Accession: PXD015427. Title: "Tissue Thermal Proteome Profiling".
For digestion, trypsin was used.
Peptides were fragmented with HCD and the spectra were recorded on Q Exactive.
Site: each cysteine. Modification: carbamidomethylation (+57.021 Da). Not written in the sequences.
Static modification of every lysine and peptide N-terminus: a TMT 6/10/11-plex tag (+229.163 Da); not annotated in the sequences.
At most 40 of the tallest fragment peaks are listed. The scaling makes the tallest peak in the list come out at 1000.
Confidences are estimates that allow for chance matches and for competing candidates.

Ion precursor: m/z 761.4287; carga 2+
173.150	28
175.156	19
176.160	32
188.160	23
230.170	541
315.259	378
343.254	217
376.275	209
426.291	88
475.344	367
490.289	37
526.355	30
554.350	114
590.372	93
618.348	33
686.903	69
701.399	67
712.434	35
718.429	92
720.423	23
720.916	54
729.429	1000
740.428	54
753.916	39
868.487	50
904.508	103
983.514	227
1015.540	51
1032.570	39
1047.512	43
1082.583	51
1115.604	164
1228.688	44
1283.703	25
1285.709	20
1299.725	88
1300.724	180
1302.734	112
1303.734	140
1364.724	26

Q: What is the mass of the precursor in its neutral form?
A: 1520.843 Da, the result of (m/z minus 1.00728) times 2.

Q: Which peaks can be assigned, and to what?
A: [(376.275, "y1 +K"), (475.344, "y2 +V"), (590.372, "y3 +D"), (718.429, "y4 +Q"), (904.508, "y5 +W"), (1032.570, "y6 +Q"), (343.254, "b1 +I"), (490.289, "b2 +M(ox)"), (618.348, "b3 +Q"), (1047.512, "b6 +WQD"), (701.399, "y4-NH3"), (1015.540, "y6-NH3"), (1115.604, "y7-CH4SO"), (426.291, "b2-CH4SO"), (554.350, "b3-CH4SO"), (740.428, "b4-CH4SO"), (868.487, "b5-CH4SO"), (983.514, "b6-CH4SO"), (1082.583, "b7-CH4SO"), (315.259, "a1"), (729.429, "p-CH4SO++"), (230.170, "cleaved tag")]

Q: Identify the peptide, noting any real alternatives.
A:
#1 IM(ox)QWQDVK 99%